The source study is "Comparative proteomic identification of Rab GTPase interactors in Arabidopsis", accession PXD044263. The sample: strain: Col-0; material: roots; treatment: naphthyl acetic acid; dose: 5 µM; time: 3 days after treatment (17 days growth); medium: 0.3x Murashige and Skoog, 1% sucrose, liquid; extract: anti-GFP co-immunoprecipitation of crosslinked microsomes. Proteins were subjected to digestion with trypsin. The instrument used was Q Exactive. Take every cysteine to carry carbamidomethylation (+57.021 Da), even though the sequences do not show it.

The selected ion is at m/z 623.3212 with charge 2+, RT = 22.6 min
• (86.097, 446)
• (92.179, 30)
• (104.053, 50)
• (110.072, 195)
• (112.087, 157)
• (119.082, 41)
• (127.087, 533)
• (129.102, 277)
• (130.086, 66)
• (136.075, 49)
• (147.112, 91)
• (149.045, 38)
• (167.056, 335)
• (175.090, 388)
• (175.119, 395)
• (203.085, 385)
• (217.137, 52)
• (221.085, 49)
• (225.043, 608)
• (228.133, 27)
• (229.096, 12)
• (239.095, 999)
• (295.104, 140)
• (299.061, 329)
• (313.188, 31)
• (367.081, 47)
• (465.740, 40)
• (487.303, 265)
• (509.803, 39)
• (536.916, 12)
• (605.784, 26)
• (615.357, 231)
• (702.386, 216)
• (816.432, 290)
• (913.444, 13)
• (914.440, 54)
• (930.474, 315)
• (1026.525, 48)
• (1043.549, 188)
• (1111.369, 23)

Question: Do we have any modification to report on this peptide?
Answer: None to report.

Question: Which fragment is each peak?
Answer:
y(1) +R 175.119
y(4) +PSK 487.303
y(6) +GA 615.357
y(7) +S 702.386
y(8) +N 816.432
y(9) +N 930.474
y(9)++ 465.740
y(10) +L 1043.549
b(2) +AM 203.085
y(9)-NH3 913.444
y(10)-NH3 1026.525
a(2) 175.090
internal LN 228.133
internal PSK 313.188
L/I immonium 86.097
M immonium 104.053
R-NH3 immonium 112.087

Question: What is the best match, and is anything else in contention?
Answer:
  AMLNNSGAPSKR (prob. 99%)